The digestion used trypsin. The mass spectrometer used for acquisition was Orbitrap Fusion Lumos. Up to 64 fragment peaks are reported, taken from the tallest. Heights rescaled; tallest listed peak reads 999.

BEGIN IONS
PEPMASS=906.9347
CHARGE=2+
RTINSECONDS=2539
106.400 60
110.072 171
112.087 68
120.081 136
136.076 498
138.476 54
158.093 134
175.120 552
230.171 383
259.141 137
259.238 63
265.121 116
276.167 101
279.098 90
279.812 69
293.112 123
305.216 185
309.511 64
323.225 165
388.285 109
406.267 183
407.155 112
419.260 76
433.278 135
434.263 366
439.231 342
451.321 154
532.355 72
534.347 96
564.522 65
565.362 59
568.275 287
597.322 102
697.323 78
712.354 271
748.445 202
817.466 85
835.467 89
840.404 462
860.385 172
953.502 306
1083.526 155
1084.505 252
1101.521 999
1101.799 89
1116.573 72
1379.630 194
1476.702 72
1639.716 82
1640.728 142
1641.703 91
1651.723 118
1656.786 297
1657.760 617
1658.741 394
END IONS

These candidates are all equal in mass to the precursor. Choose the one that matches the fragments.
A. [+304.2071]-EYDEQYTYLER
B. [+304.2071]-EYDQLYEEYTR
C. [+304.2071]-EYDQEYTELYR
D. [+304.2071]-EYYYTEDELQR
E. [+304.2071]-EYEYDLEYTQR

Select B ([+304.2071]-EYDQLYEEYTR). Count the b and y ions that match: 6 for A, 14 for B, 7 for C, 4 for D and 4 for E.

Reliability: 99%
Marked peaks:
mz,ion
1101.521,y8
175.120,y1
136.076,imm Y
840.404,b4
434.263,b1
439.231,y3
953.502,b5
568.275,y4
712.354,b3
1084.505,y8-NH3
1379.630,y10
305.216,cleaved tag
406.267,a1
860.385,y6
1083.526,y8-H2O
259.141,y2-NH3
158.093,y1-NH3
293.112,int(YE)
265.121,int(YT)
597.322,b2
276.167,y2
279.098,int(YD)
697.323,y5
1116.573,b6
112.087,imm R-NH3